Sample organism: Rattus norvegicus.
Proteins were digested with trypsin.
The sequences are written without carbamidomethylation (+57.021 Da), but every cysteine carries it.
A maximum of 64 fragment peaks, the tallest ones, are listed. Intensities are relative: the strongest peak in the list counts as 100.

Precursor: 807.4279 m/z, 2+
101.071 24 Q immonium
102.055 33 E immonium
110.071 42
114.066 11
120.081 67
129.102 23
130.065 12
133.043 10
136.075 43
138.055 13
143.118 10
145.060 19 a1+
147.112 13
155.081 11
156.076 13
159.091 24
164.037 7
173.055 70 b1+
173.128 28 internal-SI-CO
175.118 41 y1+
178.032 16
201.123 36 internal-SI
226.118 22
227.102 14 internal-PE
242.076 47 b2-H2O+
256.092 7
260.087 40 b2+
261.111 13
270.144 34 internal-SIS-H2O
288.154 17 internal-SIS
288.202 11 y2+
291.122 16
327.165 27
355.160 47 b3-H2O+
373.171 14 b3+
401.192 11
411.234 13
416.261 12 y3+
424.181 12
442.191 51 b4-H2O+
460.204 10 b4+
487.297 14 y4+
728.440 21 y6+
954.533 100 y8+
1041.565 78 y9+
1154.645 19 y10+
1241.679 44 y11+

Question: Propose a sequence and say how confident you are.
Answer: {"(+43.01)-ESISLSPEQLAQLR": 0.90}

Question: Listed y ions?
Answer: y1, y2, y3, y4, y6, y8, y9, y10 and y11.

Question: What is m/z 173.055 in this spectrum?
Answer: That peak, m/z 173.055, is b1+: the first residue (E), charge 1+.

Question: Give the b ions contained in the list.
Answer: b1, b2, b3 and b4.

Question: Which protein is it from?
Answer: Carbonic anhydrase 1 (Ca1, B0BNN3), residues 215 to 228.